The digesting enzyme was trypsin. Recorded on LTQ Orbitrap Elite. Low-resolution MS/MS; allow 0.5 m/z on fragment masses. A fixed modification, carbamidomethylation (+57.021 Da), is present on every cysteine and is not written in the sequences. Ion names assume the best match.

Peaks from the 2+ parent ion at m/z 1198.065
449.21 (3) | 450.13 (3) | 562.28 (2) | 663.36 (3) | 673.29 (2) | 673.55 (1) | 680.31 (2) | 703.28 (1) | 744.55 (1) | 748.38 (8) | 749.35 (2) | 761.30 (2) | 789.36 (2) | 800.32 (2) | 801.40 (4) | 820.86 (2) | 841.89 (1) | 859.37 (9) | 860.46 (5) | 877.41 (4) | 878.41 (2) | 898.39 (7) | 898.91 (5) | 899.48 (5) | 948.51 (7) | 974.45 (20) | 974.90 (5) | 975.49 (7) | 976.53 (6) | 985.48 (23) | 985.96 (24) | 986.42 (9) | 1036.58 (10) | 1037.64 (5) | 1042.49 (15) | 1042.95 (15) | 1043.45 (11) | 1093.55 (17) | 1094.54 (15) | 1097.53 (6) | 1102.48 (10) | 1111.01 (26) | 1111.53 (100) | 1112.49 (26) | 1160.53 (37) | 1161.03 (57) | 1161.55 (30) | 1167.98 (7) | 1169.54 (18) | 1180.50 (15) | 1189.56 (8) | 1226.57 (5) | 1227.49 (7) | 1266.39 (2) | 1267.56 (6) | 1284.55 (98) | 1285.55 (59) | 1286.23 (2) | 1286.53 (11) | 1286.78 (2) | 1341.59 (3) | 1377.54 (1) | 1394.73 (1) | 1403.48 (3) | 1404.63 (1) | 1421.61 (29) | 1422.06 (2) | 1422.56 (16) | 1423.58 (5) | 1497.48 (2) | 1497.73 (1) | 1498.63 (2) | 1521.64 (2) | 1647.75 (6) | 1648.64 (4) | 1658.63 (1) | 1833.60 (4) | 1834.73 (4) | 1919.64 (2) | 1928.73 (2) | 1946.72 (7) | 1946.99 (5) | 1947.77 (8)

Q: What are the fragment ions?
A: 449.21 is y4+, 562.28 is y5+, 748.38 is y6+, 877.41 is y7+, 974.45 is y8+, 1111.53 is y9+, 1226.57 is y10+, 1341.59 is y11+, 985.96 is y17++, 898.39 is b8+, 1169.54 is b10+, 1284.55 is b11+, 1421.61 is b12+, 1647.75 is b14+, 1946.99 is b16+, 1042.49 is b17++, 1111.01 is b18++, 1161.03 is b19++, 859.37 is y7-H2O+, 1093.55 is y9-H2O+, 1036.58 is b9-H2O+, 1267.56 is b11-NH3+, 1403.48 is b12-H2O+, 1928.73 is b16-H2O+, 860.46 is y7-H2O+ M+1, 878.41 is y7+ M+1, 1037.64 is b9-H2O+ M+1, 1112.49 is y9+ M+1, 1285.55 is b11+ M+1, 1648.64 is b14+ M+1

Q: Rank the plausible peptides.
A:
#1 YFDTVSGKRDDHPEWLHHVG (prob. 99%)